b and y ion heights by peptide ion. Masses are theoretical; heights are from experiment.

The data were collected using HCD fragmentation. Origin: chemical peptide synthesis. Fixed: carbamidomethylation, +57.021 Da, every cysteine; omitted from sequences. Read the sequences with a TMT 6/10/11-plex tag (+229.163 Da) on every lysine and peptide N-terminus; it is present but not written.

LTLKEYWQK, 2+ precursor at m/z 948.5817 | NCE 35
	(343.254,33) (b1)
	(376.276,100) (y1)
	(444.302,29) (b2)
	(504.334,27) (y2)
	(522.347,8) (b5(2+))
	(557.386,17) (b3)
	(670.392,10) (y6(2+))
	(690.414,22) (y3)
	(696.918,13) (b7(2+))
	(726.934,11) (y7(2+))
	(760.948,12) (b8(2+))
	(777.458,21) (y8(2+))
	(853.477,42) (y4)
	(914.644,29) (b4)
	(982.520,29) (y5)
	(1043.687,49) (b5)
	(1206.750,31) (b6)
	(1339.777,24) (y6)
	(1392.829,14) (b7)
	(1452.861,8) (y7)
	(1520.888,18) (b8)
	(1553.909,19) (y8)

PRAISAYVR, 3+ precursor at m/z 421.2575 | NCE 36
	(175.119,100) (y1)
	(219.129,1) (y3(2+))
	(242.166,33) (b2(2+))
	(274.187,9) (y2)
	(277.684,5) (b3(2+))
	(334.226,3) (b4(2+))
	(377.742,16) (b5(2+))
	(413.261,45) (b6(2+))
	(437.251,23) (y3)
	(483.324,1) (b2)
	(494.793,32) (b7(2+))
	(508.288,31) (y4)
	(595.320,79) (y5)
	(708.404,18) (y6)
	(754.477,6) (b5)
	(779.441,20) (y7)
	(825.514,23) (b6)
	(988.578,10) (b7)

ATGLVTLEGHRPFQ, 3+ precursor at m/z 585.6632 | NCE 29
	(147.076,13) (y1)
	(342.682,22) (y5(2+))
	(391.198,19) (y3)
	(435.714,14) (y7(2+))
	(459.276,17) (b3)
	(492.257,22) (y8(2+))
	(547.299,26) (y4)
	(572.361,100) (b4)
	(604.845,9) (b10(2+))
	(671.429,83) (b5)
	(682.896,42) (b11(2+))
	(684.358,29) (y5)
	(741.379,85) (y6)
	(772.477,67) (b6)
	(804.957,17) (b13(2+))
	(870.422,77) (y7)
	(885.561,10) (b7)
	(983.506,26) (y8)
	(1014.603,12) (b8)
	(1071.625,9) (b9)
	(1084.553,22) (y9)

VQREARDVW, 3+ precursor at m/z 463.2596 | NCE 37
	(205.097,92) (y1)
	(304.166,8) (y2)
	(307.203,46) (b3(2+))
	(329.239,100) (b1)
	(371.724,31) (b4(2+))
	(407.243,46) (b5(2+))
	(457.297,46) (b2)
	(466.241,15) (y7(2+))
	(485.293,23) (b6(2+))
	(530.270,31) (y8(2+))
	(542.807,15) (b7(2+))
	(575.294,23) (y4)
	(592.341,23) (b8(2+))
	(646.331,85) (y5)
	(775.373,85) (y6)

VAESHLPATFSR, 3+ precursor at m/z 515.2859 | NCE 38
	(175.119,11) (y1)
	(262.151,3) (y2)
	(329.239,9) (b1)
	(339.682,8) (y6(2+))
	(377.208,26) (b5(2+))
	(400.276,9) (b2)
	(409.219,3) (y3)
	(510.267,11) (y4)
	(529.318,37) (b3)
	(581.304,14) (y5)
	(616.350,82) (b4)
	(678.357,100) (y6)
	(753.409,15) (b5)
	(791.441,6) (y7)
	(866.493,1) (b6)